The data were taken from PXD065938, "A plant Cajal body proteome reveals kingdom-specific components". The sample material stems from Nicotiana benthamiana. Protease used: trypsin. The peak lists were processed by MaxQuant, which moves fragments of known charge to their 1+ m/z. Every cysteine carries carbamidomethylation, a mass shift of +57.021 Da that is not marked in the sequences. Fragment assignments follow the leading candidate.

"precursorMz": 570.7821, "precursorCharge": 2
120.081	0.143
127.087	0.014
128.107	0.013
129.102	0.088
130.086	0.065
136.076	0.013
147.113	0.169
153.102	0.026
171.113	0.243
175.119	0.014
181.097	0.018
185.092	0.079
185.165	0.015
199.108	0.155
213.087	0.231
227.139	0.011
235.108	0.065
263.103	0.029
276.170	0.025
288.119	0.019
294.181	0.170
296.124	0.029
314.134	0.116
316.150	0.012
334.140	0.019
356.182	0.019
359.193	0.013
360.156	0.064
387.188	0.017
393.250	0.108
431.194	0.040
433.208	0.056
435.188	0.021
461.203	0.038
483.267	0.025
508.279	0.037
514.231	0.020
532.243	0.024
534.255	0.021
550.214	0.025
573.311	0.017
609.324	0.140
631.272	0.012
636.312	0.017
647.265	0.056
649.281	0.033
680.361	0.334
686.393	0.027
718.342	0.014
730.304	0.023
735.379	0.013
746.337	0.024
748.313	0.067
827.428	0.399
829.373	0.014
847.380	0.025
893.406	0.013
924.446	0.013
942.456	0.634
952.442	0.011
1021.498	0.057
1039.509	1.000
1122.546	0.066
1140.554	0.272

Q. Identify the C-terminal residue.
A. K (lysine).

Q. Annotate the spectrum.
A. 147.113 y1, 294.181 y2, 393.250 y3, 508.279 y4, 609.324 y5, 680.361 y6, 827.428 y7, 942.456 y8, 1039.509 y9, 199.108 b2, 314.134 b3, 461.203 b4, 532.243 b5, 748.313 b7, 847.380 b8, 129.102 y1-H2O, 130.086 y1-NH3, 276.170 y2-H2O, 924.446 y8-H2O, 1021.498 y9-H2O, 181.097 b2-H2O, 296.124 b3-H2O, 514.231 b5-H2O, 730.304 b7-H2O, 829.373 b8-H2O, 171.113 a2, 433.208 a4, 1140.554 precursor, 185.092 PD-CO internal, 213.087 PD internal, 235.108 DF-CO internal, 263.103 DF internal, 288.119 ATD internal, 316.150 TDV internal, 334.140 DFA internal, 360.156 PDF internal, 387.188 ATDV internal, 431.194 PDFA internal, 435.188 DFAT internal, 647.265 PDFATD internal, 120.081 imm(F)

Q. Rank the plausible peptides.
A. TPDFATDVFK, 99%

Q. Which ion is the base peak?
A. m/z 1039.509 is y9: the last 9 residues (PDFATDVFK), charge 1+.

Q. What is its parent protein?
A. Nuclear pore protein (LOC104242925, A0A1U7Y305, Nicotiana sylvestris), residues 792 to 801; it is shared, with other genes numbering 4.

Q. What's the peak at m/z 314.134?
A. That's b3 at m/z 314.134, in other words the first 3 residues (TPD), charge 1+.

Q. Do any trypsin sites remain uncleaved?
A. No, none.